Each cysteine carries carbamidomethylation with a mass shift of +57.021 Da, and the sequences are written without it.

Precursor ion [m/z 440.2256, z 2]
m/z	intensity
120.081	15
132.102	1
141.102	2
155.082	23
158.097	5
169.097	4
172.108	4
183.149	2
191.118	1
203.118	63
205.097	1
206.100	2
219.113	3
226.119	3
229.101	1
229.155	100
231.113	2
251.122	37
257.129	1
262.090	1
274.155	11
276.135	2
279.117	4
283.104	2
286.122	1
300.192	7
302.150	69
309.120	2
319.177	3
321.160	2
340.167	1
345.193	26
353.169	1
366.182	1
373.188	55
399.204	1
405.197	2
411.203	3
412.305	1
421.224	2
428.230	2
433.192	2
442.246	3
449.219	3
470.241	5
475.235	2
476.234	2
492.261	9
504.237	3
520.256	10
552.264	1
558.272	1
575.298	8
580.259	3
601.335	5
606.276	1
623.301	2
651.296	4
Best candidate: FMPGFAPL
Estimated probability: 95%
PTMs: none
Chemical formula: C44H62N8O9S
Calculated monoisotopic mass: 878.4360 Da
Explained intensity: 59%
Cleavages seen: 5 of 7
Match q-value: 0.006
Neutral mass: 878.437 Da
Residues the ladder does not order: F1-M2, P3-G4
Assigned peaks:
120.081 Imm-F
132.102 y1
229.155 y2
251.122 a2
276.135 internal-GFA
279.117 b2
286.122 internal-MPG
300.192 y3
302.150 internal-PGF
373.188 internal-PGFA
405.197 a4
433.192 b4
470.241 internal-PGFAP
552.264 a5
580.259 b5
601.335 y6
623.301 a6
651.296 b6

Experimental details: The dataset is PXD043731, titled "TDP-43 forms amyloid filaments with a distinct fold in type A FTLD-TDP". The sample was sourced from Homo sapiens. Proteins were subjected to digestion with chymotrypsin. Instrument = Orbitrap Eclipse; fragmentation = HCD.